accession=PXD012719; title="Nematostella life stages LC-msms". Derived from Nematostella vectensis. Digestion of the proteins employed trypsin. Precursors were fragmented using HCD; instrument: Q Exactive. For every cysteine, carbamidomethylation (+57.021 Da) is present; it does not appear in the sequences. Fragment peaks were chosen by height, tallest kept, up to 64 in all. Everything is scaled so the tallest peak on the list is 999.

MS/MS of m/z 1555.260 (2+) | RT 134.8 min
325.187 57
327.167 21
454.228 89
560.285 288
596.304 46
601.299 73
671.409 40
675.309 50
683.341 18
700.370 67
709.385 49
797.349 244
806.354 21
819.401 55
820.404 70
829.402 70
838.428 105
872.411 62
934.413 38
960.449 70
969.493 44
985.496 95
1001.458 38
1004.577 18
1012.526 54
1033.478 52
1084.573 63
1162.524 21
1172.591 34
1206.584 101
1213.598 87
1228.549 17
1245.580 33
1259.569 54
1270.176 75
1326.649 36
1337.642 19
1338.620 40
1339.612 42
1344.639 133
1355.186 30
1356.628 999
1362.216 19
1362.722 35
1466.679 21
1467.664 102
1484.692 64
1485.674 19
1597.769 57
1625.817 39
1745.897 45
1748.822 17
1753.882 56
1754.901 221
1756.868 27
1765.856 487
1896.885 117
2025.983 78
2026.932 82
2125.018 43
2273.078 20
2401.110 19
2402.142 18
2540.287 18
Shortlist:
1. LVGDPNLEFVEMPALQPPEVQMDPNMAK - 99%
Mods: none; Formula: C137H217N33O43S3; Calculated monoisotopic mass: 3108.4970 Da; Explained intensity: 68%; Cleavages seen: 17 of 27; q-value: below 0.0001; Organism: Nematostella vectensis; Residues the ladder does not order: L1-N6, P13-A14, P24-K28
Fragment assignments: 325.19 -> internal PNL, 454.23 -> internal PNLE, 560.29 -> y5, 596.30 -> b6, 601.30 -> internal PNLEF, 675.31 -> y6, 700.37 -> internal PNLEFV, 709.39 -> b7, 806.35 -> y7, 838.43 -> b8, 934.41 -> y8, 985.50 -> b9, 1033.48 -> y9, 1084.57 -> b10, 1162.52 -> y10, 1213.60 -> b11, 1259.57 -> y11, 1326.65 -> b12-H2O, 1338.62 -> y12-H2O, 1339.61 -> y12-NH3, 1344.64 -> b12, 1356.63 -> y12, 1466.68 -> y13-H2O, 1467.66 -> y13-NH3, 1484.69 -> y13, 1597.77 -> y14, 1625.82 -> b15, 1748.82 -> y16-NH3, 1753.88 -> b16, 1765.86 -> y16, 1896.89 -> y17, 2125.02 -> y19, 2401.11 -> y21